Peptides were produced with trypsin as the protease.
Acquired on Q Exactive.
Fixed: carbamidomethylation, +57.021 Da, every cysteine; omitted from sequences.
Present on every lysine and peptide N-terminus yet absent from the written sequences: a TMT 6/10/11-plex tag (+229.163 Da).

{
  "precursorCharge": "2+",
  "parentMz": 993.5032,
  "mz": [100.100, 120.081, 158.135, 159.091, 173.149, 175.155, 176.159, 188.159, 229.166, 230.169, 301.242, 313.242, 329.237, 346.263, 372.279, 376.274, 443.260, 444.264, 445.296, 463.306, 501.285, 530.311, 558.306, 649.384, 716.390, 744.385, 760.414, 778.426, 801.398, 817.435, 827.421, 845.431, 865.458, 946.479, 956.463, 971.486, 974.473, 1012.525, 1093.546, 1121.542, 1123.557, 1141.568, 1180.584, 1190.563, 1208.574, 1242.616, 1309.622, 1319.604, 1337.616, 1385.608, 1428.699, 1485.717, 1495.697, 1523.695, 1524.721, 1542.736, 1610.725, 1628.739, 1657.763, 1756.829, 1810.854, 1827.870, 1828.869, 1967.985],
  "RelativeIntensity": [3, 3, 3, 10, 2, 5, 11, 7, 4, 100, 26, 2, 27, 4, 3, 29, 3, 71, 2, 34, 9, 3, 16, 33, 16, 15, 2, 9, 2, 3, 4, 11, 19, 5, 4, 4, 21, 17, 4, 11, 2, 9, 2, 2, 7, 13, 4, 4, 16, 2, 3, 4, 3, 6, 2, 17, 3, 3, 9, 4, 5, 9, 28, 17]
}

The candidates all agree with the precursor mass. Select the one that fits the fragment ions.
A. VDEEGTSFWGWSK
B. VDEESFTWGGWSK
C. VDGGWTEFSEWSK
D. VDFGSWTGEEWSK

Answer: C

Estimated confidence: 0.99
Labelled peaks: 376.274 -> y1 | 463.306 -> y2 | 649.384 -> y3 | 778.426 -> y4 | 865.458 -> y5 | 1012.525 -> y6 | 1141.568 -> y7 | 1242.616 -> y8 | 1428.699 -> y9 | 1485.717 -> y10 | 1542.736 -> y11 | 1657.763 -> y12 | 329.237 -> b1 | 444.264 -> b2 | 501.285 -> b3 | 558.306 -> b4 | 744.385 -> b5 | 845.431 -> b6 | 974.473 -> b7 | 1121.542 -> b8 | 1208.574 -> b9 | 1337.616 -> b10 | 1523.695 -> b11 | 1610.725 -> b12 | 445.296 -> y2-H2O | 760.414 -> y4-H2O | 1123.557 -> y7-H2O | 1524.721 -> y11-H2O | 827.421 -> b6-H2O | 956.463 -> b7-H2O | 1190.563 -> b9-H2O | 1319.604 -> b10-H2O | 301.242 -> a1 | 530.311 -> a4 | 716.390 -> a5 | 817.435 -> a6 | 946.479 -> a7 | 1093.546 -> a8 | 1180.584 -> a9 | 1309.622 -> a10 | 1495.697 -> a11 | 120.081 -> imm(F) | 159.091 -> imm(W) | 230.169 -> intact tag